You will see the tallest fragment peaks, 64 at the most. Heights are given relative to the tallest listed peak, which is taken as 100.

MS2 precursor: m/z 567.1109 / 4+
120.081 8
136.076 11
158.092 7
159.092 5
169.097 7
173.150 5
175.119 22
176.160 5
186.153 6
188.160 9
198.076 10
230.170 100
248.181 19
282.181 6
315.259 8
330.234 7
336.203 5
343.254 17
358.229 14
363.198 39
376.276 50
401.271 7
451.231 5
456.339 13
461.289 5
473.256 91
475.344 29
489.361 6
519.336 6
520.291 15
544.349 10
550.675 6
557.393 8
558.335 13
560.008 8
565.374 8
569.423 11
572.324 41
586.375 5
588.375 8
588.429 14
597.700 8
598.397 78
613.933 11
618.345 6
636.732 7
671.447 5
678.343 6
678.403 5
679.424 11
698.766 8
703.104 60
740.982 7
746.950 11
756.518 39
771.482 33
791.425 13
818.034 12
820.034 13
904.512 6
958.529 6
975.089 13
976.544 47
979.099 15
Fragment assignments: 376.276 y1, 475.344 y2, 588.429 y3, 330.234 y4^2+, 756.518 y5, 557.393 y6^2+, 613.933 y7^2+, 671.447 y8^2+, 565.374 y11^3+, 598.397 y12^3+, 358.229 b1, 473.256 b2, 572.324 b3, 520.291 b7^2+, 560.008 b11^3+, 597.700 b12^3+, 740.982 y9-NH3^2+, 746.950 b9-NH3^2+, 169.097 internal PA, 282.181 internal PAI, 586.375 internal DLK(tmt), 230.170 cleaved tag
Putative peptide: (tmt)-QDVPVRDLK(tmt)PAIVK(tmt) [almost certain, 99%]
PTMs: a TMT 6/10/11-plex tag on the N-terminus, a TMT 6/10/11-plex tag on K9 and a TMT 6/10/11-plex tag on K14
Formula: C95[13C]12H184N23[15N]3O26
Bond coverage: 11 of 13
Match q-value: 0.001
Cleavage: one end was not made by the enzyme
Residues whose order the peaks leave open: P4-R6

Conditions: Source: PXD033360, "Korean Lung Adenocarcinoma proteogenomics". Sample organism: Homo sapiens. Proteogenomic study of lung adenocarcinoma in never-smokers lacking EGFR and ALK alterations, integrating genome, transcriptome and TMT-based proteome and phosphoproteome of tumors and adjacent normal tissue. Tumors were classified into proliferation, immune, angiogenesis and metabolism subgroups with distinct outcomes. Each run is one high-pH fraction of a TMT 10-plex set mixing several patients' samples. Sample details: material: lung tissue; clinical group: never-smoker lung adenocarcinoma without EGFR or ALK alteration; extract: tryptic peptides, high-pH reversed-phase fraction, global proteome; fraction: 14. Protease: trypsin. Peptides were fragmented with HCD and the spectra were recorded on Q Exactive.